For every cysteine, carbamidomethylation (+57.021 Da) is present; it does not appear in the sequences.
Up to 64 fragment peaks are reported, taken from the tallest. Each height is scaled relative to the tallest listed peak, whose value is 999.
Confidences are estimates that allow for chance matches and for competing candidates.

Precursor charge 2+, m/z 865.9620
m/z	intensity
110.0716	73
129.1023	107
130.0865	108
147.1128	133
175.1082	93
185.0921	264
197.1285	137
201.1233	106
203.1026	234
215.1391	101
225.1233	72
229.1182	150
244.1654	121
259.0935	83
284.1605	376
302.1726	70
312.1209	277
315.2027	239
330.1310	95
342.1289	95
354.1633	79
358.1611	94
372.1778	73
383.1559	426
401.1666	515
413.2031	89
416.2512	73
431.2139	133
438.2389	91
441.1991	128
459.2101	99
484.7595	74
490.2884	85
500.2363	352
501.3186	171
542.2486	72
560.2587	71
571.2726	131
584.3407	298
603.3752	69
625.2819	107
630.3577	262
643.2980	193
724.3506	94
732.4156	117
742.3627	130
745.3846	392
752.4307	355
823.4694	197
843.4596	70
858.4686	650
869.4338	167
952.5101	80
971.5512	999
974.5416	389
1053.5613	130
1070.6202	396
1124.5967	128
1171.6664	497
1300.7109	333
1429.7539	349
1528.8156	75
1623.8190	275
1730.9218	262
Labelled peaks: y1 at 147.1128, y2 at 244.1654, y4 at 501.3186, y5 at 630.3577, y6 at 745.3846, y7 at 858.4686, y8 at 971.5512, y9 at 1070.6202, y10 at 1171.6664, y11 at 1300.7109, y12 at 1429.7539, y13 at 1528.8156, b2 at 203.1026, b3 at 302.1726, b4 at 431.2139, b5 at 560.2587, y1-H2O at 129.1023, y1-NH3 at 130.0865, b2-H2O at 185.0921, b3-H2O at 284.1605, b4-H2O at 413.2031, b5-H2O at 542.2486, b6-H2O at 643.2980, b7-H2O at 742.3627, a2 at 175.1082, parent at 1730.9218, internal-TV at 201.1233, internal-VE at 229.1182, internal-EE at 259.0935, internal-VEE at 358.1611, internal-TVEE at 459.2101
Best match: TTVEETVIIDETRPK, 99%
Modifications: none | Theoretical neutral mass: 1729.9098 Da | Error: -0.2 ppm | Backbone bonds with an ion: 12 of 14 | Observed mass: 1729.909 Da

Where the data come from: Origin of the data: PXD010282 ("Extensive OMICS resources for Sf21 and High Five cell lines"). Organisms in this study: Spodoptera frugiperda and Trichoplusia ni. The sample: strain: Sf21; material: cells; extract: tryptic peptides, high pH reversed-phase prefractionated; method: MaxQuant Andromeda peak list, HCD FTMS. Enzyme: trypsin. These are deconvoluted peaks, so an ion of higher charge, the precursor included, can appear at its 1+ m/z.